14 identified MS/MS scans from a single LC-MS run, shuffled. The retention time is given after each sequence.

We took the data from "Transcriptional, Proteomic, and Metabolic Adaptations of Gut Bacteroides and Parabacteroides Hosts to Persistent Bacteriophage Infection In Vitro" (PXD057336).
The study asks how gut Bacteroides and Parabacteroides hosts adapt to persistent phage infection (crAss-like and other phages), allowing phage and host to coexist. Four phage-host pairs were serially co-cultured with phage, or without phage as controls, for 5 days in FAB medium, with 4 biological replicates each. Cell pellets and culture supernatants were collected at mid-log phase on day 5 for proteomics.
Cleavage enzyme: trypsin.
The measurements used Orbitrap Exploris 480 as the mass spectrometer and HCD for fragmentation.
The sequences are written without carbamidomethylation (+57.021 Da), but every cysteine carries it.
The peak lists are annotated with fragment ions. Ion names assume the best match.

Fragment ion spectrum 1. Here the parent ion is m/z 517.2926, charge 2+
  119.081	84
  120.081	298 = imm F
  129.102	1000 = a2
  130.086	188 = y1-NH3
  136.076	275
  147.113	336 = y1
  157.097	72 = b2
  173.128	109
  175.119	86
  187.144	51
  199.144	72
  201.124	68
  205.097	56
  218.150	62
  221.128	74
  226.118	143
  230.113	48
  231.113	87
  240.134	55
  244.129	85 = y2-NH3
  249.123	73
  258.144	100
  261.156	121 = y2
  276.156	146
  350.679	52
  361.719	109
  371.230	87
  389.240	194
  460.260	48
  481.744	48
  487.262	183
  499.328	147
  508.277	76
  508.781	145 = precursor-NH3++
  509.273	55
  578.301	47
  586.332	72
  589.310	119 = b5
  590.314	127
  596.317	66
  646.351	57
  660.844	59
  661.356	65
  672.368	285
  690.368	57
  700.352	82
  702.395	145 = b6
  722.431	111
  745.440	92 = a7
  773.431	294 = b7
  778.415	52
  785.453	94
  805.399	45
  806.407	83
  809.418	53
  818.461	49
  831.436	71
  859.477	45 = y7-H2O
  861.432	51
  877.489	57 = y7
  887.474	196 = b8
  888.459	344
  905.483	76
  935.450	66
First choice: VGRFELANK
Chance of being right: 99%
Looks chimeric with: FGGTSVGSAPR/2 at m/z 518.26, with 175.119 -> y1 | 205.097 -> b2 | 487.262 -> y5 | 586.332 -> y6 | 831.436 -> y9 | 888.459 -> y10
Elution time: 41.2 minutes

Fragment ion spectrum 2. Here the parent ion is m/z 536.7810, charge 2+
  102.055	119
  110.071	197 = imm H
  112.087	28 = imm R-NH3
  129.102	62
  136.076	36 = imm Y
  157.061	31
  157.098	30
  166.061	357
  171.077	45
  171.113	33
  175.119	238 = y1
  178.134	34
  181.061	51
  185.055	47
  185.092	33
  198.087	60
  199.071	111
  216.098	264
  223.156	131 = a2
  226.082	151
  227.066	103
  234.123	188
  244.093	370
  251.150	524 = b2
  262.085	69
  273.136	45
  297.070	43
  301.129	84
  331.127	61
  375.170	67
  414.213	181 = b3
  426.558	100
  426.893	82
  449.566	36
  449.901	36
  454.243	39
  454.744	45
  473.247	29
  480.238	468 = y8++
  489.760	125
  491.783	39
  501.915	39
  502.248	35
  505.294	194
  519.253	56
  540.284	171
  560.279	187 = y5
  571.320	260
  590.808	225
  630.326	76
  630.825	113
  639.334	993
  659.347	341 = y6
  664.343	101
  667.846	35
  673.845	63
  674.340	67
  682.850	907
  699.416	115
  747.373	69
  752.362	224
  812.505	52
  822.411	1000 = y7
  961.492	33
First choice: IHYVGVNDR
Chance of being right: 99%
Elution time: 38.9 minutes

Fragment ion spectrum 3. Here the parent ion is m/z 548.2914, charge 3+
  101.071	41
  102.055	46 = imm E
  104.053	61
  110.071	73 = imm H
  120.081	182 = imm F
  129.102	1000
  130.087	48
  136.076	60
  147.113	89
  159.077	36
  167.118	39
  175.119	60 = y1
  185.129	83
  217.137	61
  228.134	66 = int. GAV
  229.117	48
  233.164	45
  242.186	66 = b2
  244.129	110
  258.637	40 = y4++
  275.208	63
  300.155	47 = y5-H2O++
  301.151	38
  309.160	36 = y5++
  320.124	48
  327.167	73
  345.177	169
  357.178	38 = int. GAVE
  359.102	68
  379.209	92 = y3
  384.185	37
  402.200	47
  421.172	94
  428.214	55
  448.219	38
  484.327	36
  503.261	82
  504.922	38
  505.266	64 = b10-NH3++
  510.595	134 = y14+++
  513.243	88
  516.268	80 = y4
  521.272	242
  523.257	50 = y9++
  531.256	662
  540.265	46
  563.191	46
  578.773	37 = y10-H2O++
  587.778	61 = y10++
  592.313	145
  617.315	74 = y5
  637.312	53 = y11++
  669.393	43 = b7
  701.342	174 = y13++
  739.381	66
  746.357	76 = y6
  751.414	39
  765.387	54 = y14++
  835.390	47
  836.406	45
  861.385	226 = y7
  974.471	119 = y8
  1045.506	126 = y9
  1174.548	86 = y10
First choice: LKGAVEAIDETHGFR
Chance of being right: 99%
Elution time: 50.3 minutes

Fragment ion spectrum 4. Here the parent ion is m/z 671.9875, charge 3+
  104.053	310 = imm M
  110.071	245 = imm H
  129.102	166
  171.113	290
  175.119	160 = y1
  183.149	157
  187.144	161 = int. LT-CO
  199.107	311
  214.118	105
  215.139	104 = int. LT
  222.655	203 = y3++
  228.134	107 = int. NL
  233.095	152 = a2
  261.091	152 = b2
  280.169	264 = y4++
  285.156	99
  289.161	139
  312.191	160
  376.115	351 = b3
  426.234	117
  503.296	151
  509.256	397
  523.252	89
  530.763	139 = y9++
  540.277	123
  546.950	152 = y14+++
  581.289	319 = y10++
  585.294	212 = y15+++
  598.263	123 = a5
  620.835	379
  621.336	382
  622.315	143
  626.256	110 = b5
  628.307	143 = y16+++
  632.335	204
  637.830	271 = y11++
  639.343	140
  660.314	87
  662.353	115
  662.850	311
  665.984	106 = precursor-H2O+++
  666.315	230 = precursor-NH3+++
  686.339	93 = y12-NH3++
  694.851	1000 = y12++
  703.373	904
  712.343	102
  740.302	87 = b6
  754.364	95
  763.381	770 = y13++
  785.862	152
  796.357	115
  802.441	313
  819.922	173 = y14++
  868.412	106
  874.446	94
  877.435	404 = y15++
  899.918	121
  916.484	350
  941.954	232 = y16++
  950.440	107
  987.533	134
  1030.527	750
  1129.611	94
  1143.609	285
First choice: MEDLHNLTGPMTDDRIR
Chance of being right: 99%
Looks chimeric with: TPINNVAETLGGR/2 at m/z 671.36, with 199.107 -> b2 | 289.161 -> y3 | 312.191 -> b3 | 426.234 -> b4 | 503.296 -> y5 | 540.277 -> b5 | 632.335 -> y6 | 639.343 -> b6 | 703.373 -> y7 | 802.441 -> y8 | 916.484 -> y9 | 1030.527 -> y10 | 1143.609 -> y11
Elution time: 61.4 minutes

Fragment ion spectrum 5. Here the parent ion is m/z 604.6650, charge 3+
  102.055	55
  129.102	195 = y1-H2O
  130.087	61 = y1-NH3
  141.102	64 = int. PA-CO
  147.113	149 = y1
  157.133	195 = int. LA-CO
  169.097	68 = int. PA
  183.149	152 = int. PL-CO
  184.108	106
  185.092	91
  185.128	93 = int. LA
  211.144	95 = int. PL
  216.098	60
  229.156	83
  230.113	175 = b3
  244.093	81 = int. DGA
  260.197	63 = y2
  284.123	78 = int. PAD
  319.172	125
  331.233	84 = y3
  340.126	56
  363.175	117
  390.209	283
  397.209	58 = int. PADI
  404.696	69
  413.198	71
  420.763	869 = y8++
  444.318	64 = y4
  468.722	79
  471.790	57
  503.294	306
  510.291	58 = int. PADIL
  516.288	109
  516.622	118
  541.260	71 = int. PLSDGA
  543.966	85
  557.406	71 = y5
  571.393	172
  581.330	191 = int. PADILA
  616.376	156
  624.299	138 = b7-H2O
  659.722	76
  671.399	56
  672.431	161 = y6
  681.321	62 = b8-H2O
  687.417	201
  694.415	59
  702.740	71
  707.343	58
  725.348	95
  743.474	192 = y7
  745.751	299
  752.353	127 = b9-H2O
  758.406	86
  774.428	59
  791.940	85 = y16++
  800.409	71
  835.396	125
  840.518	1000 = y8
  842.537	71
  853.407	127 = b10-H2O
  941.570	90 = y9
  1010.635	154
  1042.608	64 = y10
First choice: AGTPLSDGATTPADILAIK
Chance of being right: 99%
Elution time: 89.3 minutes

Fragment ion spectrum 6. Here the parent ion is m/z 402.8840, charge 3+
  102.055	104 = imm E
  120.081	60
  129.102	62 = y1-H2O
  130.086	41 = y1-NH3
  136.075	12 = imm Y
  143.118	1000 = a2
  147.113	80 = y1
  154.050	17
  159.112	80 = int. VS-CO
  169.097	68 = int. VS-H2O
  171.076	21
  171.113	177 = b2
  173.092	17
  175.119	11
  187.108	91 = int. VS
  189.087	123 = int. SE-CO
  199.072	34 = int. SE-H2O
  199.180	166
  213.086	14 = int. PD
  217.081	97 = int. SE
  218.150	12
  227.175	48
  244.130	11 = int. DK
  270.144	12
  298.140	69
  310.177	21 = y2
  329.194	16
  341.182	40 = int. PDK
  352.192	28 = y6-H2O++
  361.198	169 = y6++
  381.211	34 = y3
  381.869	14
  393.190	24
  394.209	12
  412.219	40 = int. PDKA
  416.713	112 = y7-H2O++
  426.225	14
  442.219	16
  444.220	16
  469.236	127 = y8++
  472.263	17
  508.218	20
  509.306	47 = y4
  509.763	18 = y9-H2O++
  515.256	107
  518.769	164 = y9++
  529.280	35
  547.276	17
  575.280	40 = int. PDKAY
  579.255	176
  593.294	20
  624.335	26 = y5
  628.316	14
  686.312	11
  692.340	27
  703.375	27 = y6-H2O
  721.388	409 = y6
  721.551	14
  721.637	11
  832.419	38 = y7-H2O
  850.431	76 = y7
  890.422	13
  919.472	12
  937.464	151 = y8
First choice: GIVSEPDKAYK
Chance of being right: 99%
Looks chimeric with: LIADAM(ox)R/2 at m/z 403.22, with 175.119 -> y1 | 227.175 -> b2 | 393.190 -> y3 | 508.218 -> y4 | 579.255 -> y5 | 692.340 -> y6
Elution time: 39.3 minutes

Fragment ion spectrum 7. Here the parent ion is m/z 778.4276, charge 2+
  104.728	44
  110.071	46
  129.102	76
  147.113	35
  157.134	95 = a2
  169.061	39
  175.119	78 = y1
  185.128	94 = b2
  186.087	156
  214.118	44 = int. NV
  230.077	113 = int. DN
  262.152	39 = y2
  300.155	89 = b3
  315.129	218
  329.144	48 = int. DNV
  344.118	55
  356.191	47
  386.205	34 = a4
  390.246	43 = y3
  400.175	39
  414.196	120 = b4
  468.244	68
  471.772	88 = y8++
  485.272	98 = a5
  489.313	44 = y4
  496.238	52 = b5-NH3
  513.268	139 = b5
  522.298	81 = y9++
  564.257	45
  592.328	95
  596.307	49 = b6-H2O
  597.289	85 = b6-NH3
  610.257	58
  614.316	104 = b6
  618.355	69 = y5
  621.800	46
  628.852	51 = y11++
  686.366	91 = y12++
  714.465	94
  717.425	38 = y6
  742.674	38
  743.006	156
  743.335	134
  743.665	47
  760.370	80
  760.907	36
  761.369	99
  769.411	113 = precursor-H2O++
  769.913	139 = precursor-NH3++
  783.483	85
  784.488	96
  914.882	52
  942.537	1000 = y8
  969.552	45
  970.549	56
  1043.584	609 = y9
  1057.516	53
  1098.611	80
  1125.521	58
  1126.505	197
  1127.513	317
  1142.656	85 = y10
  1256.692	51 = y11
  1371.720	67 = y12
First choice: ALDNVTPQVEVKSR
Chance of being right: 99%
Elution time: 49.2 minutes

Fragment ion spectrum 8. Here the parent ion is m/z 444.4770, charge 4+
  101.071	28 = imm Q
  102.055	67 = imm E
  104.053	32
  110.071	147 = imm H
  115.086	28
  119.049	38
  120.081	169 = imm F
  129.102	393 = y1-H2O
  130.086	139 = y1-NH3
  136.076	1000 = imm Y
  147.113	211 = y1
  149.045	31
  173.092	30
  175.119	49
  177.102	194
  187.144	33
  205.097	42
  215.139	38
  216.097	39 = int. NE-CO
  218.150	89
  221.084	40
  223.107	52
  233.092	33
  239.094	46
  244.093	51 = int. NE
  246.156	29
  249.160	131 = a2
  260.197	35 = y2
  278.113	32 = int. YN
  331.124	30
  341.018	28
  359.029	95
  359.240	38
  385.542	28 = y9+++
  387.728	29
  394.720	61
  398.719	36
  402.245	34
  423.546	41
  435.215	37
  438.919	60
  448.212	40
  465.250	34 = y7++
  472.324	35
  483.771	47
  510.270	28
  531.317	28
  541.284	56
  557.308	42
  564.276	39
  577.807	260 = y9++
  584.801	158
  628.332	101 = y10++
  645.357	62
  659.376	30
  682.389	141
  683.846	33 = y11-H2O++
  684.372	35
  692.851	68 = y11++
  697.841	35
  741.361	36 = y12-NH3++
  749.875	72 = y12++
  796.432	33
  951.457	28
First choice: LYNETPQHRDNFIK
Chance of being right: 99%
Elution time: 42.5 minutes

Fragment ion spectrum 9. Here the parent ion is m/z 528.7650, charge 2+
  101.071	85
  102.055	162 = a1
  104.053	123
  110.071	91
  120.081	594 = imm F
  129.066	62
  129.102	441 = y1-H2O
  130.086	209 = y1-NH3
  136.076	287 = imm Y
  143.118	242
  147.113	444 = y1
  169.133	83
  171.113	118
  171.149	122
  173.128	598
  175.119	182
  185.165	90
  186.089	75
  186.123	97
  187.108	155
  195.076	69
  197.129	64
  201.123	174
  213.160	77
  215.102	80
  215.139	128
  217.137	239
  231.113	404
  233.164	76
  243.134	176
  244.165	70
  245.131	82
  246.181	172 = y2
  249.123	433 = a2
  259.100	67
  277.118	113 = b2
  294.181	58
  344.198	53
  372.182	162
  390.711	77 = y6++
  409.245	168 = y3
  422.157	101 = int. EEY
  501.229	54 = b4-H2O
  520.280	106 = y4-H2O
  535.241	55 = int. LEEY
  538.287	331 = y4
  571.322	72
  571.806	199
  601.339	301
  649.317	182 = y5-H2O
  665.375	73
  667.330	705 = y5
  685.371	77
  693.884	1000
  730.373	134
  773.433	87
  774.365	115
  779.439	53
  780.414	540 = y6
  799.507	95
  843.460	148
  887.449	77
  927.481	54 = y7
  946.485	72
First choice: EFLEEYVK
Chance of being right: 99%
Elution time: 67.9 minutes

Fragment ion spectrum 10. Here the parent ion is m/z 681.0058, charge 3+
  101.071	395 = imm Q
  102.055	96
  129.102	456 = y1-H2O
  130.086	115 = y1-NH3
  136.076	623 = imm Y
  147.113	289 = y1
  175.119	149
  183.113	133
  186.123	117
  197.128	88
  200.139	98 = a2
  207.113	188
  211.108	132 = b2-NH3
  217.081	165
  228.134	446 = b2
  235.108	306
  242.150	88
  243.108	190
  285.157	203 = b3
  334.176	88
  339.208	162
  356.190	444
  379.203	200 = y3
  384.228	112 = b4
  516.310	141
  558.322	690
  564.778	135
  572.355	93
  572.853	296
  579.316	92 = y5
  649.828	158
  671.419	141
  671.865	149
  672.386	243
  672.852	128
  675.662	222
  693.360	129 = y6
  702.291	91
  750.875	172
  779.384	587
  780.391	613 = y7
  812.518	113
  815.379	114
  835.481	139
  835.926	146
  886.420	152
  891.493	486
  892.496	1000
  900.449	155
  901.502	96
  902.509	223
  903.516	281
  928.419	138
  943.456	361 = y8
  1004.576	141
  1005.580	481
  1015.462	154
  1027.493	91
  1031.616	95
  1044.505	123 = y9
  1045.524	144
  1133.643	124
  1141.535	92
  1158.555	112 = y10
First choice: LNGVLNSGQNTYSNSITMK
Chance of being right: 99%
Elution time: 64.9 minutes

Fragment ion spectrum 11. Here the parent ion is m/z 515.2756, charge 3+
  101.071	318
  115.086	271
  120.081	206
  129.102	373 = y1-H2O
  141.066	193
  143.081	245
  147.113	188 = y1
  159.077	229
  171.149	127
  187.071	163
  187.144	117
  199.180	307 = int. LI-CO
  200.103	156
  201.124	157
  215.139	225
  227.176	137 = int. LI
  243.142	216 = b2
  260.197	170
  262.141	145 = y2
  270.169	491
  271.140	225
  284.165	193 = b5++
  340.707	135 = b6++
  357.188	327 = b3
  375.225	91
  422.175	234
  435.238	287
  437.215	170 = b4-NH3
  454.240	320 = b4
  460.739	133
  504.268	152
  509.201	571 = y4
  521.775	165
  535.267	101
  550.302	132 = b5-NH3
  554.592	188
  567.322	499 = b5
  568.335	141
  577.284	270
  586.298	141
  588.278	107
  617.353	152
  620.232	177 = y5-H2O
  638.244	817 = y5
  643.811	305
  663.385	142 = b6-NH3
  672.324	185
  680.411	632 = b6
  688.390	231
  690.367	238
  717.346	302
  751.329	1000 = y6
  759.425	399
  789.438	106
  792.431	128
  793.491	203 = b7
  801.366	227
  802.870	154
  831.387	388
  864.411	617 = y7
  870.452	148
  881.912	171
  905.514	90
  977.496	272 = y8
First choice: NKNPLIILESCDK
Chance of being right: 99%
Elution time: 63.3 minutes

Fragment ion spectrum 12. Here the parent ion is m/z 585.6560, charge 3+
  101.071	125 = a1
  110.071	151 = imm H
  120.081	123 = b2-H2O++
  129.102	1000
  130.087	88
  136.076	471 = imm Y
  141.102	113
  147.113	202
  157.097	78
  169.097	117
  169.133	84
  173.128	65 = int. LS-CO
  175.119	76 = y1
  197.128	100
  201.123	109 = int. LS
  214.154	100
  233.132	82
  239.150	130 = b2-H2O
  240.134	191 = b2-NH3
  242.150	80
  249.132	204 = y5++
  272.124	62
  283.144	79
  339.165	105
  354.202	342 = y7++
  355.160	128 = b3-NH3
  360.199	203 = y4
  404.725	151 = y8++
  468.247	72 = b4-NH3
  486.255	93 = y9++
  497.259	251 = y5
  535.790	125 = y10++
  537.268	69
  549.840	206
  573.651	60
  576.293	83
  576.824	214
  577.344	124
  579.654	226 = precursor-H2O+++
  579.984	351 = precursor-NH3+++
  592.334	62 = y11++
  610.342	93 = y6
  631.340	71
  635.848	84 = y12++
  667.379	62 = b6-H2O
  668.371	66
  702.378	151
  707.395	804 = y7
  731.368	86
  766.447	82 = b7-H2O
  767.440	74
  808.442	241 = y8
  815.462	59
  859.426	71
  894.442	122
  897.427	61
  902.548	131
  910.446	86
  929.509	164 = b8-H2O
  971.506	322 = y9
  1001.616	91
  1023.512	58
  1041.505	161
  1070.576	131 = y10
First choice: QKDLSIVYTPLHGAGR
Chance of being right: 99%
Elution time: 56.0 minutes

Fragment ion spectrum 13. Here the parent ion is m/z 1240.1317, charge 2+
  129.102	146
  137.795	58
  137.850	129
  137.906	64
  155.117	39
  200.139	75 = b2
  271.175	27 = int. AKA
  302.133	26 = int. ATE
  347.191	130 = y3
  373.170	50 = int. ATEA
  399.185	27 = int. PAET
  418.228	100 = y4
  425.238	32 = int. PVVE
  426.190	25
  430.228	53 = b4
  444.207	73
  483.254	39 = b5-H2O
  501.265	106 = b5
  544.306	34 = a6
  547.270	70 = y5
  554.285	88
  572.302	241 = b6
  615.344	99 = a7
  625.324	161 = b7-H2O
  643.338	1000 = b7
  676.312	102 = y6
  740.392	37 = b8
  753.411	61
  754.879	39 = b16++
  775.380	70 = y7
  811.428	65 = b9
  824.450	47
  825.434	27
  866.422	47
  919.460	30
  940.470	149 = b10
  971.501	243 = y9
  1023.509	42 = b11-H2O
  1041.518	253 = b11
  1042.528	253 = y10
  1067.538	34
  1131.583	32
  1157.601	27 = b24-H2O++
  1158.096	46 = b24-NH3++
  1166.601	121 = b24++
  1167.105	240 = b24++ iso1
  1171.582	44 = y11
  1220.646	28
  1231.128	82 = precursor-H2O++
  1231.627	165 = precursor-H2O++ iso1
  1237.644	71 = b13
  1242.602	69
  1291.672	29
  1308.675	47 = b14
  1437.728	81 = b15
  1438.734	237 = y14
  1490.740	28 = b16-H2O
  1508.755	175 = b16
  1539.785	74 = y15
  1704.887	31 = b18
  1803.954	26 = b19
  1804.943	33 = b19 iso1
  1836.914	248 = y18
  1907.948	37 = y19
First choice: KATEAAAPAETPVAEAPVVEEAKAE
Chance of being right: 99%
Elution time: 59.4 minutes

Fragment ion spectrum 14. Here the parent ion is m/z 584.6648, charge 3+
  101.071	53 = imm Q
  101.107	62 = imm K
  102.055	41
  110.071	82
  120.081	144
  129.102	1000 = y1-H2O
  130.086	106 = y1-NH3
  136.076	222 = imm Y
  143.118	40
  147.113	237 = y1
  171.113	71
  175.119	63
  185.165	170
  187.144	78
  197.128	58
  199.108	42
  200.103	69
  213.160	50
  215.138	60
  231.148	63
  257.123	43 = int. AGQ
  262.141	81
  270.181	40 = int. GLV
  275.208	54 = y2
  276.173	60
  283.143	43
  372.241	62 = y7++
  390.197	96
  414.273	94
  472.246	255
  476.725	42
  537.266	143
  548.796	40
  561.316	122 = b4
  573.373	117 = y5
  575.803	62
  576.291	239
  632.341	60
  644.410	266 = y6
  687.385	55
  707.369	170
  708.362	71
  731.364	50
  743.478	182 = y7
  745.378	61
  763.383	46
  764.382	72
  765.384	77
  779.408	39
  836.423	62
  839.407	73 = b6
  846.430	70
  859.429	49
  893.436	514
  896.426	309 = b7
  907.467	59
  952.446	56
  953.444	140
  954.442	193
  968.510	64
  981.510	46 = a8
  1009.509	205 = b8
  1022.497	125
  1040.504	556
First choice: RQYIYDGLVAGQIKK
Chance of being right: 99%
Looks chimeric with: KFGEGIFGADK/2 at m/z 584.80, with 262.141 -> y2 | 276.173 -> b2 | 390.197 -> y4 | 537.266 -> y5 | 632.341 -> b6 | 707.369 -> y7 | 779.408 -> b7 | 893.436 -> y9 | 907.467 -> b9 | 1022.497 -> b10 | 1040.504 -> y10
Elution time: 55.9 minutes